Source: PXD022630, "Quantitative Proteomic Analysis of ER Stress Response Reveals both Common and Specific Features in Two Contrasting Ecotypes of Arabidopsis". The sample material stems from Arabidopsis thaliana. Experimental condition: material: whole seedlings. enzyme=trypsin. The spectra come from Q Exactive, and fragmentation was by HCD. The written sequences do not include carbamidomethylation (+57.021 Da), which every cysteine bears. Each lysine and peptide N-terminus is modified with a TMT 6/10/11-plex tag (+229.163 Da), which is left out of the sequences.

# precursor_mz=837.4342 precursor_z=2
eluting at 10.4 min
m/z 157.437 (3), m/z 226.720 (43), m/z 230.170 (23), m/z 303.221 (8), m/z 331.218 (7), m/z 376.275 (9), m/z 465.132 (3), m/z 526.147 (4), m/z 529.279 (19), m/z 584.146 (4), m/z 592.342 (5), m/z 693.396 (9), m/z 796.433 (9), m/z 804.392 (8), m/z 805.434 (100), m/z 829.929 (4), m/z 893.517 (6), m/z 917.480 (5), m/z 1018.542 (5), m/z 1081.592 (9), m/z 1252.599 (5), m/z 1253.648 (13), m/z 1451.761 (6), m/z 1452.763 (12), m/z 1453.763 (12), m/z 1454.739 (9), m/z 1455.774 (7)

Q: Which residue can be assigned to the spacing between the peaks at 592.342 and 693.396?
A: Gap 101.054: threonine (T), residue mass 101.048.

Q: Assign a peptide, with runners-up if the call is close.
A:
* TM(ox)DSTSLTSEK, 99%

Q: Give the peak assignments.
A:
230.17,intact tag
303.22,a1
331.22,b1
376.28,y1
529.28,b3-CH4SO
592.34,y3
693.40,y4
804.39,b6-CH4SO
805.43,precursor-CH4SO++
893.52,y6
917.48,b7-CH4SO
1081.59,y8

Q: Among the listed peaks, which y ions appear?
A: y1, y3, y4, y6 and y8.

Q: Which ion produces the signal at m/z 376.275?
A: m/z 376.275 is due to y1, that is, the last residue (K), charge 1+.